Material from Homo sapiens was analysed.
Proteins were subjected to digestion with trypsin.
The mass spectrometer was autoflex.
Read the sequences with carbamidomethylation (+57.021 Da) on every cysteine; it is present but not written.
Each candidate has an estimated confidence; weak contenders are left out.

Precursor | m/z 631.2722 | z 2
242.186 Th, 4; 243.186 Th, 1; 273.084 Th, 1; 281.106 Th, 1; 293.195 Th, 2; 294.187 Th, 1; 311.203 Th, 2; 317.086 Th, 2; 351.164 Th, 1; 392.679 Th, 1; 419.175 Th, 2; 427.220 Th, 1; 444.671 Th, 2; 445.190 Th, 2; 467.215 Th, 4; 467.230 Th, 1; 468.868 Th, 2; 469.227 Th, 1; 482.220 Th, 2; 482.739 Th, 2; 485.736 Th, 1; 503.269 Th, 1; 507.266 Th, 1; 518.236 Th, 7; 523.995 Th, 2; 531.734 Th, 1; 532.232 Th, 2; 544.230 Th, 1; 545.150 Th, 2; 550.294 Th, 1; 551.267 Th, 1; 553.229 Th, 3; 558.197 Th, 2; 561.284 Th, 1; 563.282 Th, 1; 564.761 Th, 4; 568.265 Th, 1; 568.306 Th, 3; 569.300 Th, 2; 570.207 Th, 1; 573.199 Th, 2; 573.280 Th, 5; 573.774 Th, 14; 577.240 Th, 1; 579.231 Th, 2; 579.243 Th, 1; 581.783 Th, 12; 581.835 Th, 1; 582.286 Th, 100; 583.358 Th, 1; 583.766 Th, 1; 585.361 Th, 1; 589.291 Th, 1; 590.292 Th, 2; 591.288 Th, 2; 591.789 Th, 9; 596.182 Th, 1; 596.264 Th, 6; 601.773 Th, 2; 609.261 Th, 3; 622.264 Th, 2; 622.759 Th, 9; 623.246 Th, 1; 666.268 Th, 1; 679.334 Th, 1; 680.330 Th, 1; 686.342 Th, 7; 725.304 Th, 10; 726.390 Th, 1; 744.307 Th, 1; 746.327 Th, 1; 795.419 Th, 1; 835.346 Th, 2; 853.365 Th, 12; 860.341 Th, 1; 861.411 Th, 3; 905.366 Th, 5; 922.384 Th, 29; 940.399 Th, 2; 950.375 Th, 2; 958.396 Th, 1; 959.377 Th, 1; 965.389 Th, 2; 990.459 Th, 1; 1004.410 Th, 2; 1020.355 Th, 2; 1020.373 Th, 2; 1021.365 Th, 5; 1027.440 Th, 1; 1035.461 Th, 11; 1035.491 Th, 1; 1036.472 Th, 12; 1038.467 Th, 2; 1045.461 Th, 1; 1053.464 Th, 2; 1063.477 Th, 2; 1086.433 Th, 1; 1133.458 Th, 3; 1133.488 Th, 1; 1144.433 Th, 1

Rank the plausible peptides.
KLS(+79.97)QEEYER
Chance of being right: 99%

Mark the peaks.
* 582.286 = precursor-H3PO4^2+
* 922.384 = y7-H3PO4
* 1036.472 = y8-H3PO4 isotope
* 853.365 = y6
* 1035.461 = y8-H3PO4
* 725.304 = y5
* 622.759 = precursor-NH3^2+
* 518.236 = y8-H3PO4^2+
* 596.264 = y4
* 242.186 = b2
* 568.306 = b5-H3PO4
* 1133.458 = y8
* 1020.373 = y7
* 835.346 = y6-H2O
* 622.264 = precursor-H2O^2+
* 940.399 = b7-H2O
* 311.203 = b3-H3PO4
* 958.396 = b7
* 467.230 = y3
* 544.230 = b8^2+
* 579.243 = y4-NH3